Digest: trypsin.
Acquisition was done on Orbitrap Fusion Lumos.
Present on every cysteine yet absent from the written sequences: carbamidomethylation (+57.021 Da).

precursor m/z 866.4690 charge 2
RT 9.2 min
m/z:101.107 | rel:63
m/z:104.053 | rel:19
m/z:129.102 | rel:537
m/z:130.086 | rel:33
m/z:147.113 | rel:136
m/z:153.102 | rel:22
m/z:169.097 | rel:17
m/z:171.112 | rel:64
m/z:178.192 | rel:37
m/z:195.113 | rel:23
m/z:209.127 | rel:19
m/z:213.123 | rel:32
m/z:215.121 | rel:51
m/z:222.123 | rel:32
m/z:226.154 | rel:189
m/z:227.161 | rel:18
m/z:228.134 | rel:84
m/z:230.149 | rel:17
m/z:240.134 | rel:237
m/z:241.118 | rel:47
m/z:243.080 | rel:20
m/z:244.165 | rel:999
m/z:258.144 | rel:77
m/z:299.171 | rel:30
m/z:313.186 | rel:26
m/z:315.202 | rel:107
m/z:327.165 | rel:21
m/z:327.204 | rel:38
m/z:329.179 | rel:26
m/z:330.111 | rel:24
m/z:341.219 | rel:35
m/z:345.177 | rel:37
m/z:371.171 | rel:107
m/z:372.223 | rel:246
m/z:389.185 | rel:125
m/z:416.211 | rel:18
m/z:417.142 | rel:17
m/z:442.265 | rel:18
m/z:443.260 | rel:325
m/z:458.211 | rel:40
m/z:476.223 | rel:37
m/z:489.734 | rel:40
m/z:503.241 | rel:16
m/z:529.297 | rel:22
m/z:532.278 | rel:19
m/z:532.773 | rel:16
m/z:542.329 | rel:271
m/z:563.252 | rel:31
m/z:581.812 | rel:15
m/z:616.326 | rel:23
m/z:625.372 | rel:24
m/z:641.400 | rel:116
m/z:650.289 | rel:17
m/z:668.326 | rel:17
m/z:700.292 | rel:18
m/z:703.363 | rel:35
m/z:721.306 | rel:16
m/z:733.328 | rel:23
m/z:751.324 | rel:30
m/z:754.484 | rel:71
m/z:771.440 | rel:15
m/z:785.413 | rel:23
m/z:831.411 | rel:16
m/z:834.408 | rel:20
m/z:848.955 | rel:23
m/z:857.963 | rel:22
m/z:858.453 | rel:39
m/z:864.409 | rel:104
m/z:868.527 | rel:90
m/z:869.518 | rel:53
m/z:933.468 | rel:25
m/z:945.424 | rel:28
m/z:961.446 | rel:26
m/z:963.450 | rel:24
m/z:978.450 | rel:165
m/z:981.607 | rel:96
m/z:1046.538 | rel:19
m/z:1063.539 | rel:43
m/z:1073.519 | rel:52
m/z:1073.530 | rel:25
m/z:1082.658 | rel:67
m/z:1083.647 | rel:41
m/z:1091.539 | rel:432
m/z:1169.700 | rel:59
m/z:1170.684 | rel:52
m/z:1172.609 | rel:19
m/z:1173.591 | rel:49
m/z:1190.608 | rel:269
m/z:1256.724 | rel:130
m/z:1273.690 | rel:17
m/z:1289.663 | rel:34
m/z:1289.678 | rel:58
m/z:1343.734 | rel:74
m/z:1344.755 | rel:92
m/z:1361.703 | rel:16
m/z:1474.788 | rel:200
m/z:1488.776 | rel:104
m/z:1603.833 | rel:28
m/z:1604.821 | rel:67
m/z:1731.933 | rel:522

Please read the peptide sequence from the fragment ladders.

A precursor at m/z 866.4690 with charge 2+ means a neutral mass of 1730.923 Da.

y ladder as read from the C-terminus, with water plus a proton (19.018) as the base:
y1 147.113: +128.095 = K
y2 244.165: +97.052 = P
y3 315.202: +71.037 = A
y4 372.223: +57.021 = G
y5 443.260: +71.037 = A
y6 542.329: +99.069 = V
y7 641.400: +99.071 = V
y8 754.484: +113.084 = L/I
y9 868.527: +114.043 = N
y10 981.607: +113.080 = L/I
y11 1082.658: +101.051 = T
y12 1169.700: +87.042 = S
y13 1256.724: +87.024 = S
y15 1474.788: +218.064 = a gap, perhaps A + M(+15.99), or M + S
y16 1603.833: +129.045 = E
From the final y ion to the full peptide (MH+): 128.10 = K

Take a proton (1.007) as the start and read the b series from the N-terminus:
b2 258.144: +257.137 = a gap, perhaps E + K, or R + T
b3 389.185: +131.041 = M
b4 476.223: +87.038 = S
b5 563.252: +87.029 = S
b6 650.289: +87.037 = S
b7 751.324: +101.035 = T
b8 864.409: +113.085 = L/I
b9 978.450: +114.041 = N
b10 1091.539: +113.089 = L/I
b11 1190.608: +99.069 = V
b12 1289.678: +99.070 = V
b? 1488.776: +199.098 = a gap, perhaps A + Q
The last b ion falls 225.14 short of MH+ minus water, which corresponds to a gap, perhaps K + P

Matched to KEMSSSTLNLVVAGAPK, 1730.924 Da calc. The steps do not tell L from I, so the letters chosen there are not shown by the ladders.

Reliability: 99%
Ions assigned: 244.165 y2 | 129.102 y1-H2O | 1731.933 prec | 1091.539 b10 | 443.260 y5 | 542.329 y6 | 1190.608 b11 | 372.223 y4 | 240.134 b2-H2O | 1474.788 y15 | 226.154 y2-H2O | 978.450 b9 | 147.113 y1 | 1256.724 y13 | 389.185 b3 | 641.400 y7 | 315.202 y3 | 371.171 b3-H2O | 864.409 b8 | 1488.776 b15 | 981.607 y10 | 868.527 y9 | 228.134 int. LN | 258.144 b2 | 1343.734 y14 | 754.484 y8 | 1082.658 y11 | 171.112 int. VA | 101.107 a1 | 1169.700 y12 | 1289.678 b12 | 1173.591 b11-NH3 | 241.118 b2-NH3 | 1063.539 a10 | 458.211 b4-H2O | 489.734 b9²⁺ | 327.204 int. NLV | 476.223 b4 | 341.219 int. LNL | 130.086 y1-NH3 | 563.252 b5 | 751.324 b7 | 299.171 int. VAGA | 1603.833 y16 | 329.179 int. TLN | 1073.530 b10-H2O | 733.328 b7-H2O | 857.963 prec-NH3²⁺ | 1172.609 b11-H2O | 104.053 immonium M | 442.265 int. TLNL | 416.211 int. STLN | 169.097 int. AP | 650.289 b6 | 230.149 a2